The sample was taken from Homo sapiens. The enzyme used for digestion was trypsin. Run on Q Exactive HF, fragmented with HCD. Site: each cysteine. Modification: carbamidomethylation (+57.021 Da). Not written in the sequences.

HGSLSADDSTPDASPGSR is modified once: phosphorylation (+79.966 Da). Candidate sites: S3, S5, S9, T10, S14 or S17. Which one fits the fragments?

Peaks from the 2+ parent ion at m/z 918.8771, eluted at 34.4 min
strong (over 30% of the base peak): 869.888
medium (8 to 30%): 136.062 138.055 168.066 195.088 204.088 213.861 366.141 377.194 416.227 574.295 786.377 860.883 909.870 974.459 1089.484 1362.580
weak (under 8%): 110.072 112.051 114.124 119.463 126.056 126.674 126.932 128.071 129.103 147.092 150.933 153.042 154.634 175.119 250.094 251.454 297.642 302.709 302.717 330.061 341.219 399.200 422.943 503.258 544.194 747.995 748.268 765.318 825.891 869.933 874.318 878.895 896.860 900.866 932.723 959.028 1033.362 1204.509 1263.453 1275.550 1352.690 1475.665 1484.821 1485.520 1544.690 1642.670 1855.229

The residue carrying it is S3: HGS(ph)LSADDSTPDASPGSR. The fragment evidence, y14 at 1362.580 and y15 at 1475.665, agrees with S3 but not with S5. Fits S3, not S9: y10 at 974.459, y11 at 1089.484 and y14 at 1362.580. y10 at 974.459, y11 at 1089.484 and y14 at 1362.580 will fit S3 but will not fit T10.

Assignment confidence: 99%
Fragment annotation: 869.888 is prec-H3PO4++, 416.227 is y4, 909.870 is prec-H2O++, 574.295 is y6, 195.088 is b2, 786.377 is y8, 1089.484 is y11, 1362.580 is y14, 974.459 is y10, 377.194 is b4-H3PO4, 1275.550 is y13, 544.194 is b5-H2O, 748.268 is b7, 503.258 is y5, 175.119 is y1, 110.072 is imm. H, 1475.665 is y15, 1544.690 is y16-H3PO4, 1204.509 is y12, 1033.362 is b10-H2O, 1642.670 is y16, 1263.453 is b12, 399.200 is y4-NH3, 765.318 is b8-H3PO4